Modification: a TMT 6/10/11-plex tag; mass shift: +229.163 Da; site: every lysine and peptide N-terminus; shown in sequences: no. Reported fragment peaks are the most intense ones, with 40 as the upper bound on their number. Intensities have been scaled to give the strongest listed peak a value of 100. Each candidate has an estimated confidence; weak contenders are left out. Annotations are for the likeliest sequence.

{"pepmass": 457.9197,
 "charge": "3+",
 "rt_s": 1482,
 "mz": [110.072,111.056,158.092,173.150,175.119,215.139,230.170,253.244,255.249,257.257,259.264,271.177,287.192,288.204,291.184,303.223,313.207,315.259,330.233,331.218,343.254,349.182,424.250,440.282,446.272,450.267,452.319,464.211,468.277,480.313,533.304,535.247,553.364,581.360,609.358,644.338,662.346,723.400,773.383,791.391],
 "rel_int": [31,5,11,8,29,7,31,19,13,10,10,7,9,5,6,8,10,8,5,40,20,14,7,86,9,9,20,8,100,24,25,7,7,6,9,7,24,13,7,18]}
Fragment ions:
* 110.07 = imm H
* 158.09 = y1-NH3+
* 175.12 = y1+
* 215.14 = internal-TL
* 230.17 = intact tag
* 271.18 = y2-NH3+
* 288.20 = y2+
* 291.18 = b3++
* 303.22 = a1+
* 331.22 = b1+
* 440.28 = a2+
* 446.27 = y4+
* 450.27 = b2-H2O+
* 468.28 = b2+
* 533.30 = y5+
* 553.36 = a3+
* 581.36 = b3+
* 644.34 = y6-H2O+
* 662.35 = y6+
* 773.38 = y7-H2O+
* 791.39 = y7+
Candidates:
* THLEESGTLR (0.99)
Molecular formula: C55[13C]4H99N16[15N]O20
Theoretical neutral mass: 1370.7357 Da
Precursor error: +1.2 ppm
Matched intensity: 68%
Bonds covered: 8 of 9
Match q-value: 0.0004
Stretches of unproven order: G7-T8

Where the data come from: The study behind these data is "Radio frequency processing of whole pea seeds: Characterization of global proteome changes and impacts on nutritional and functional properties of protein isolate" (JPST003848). Sampled organism(s): Lathyrus oleraceus subsp. oleraceus. The proteins underwent trypsin digestion. Spectrometer: Q Exactive.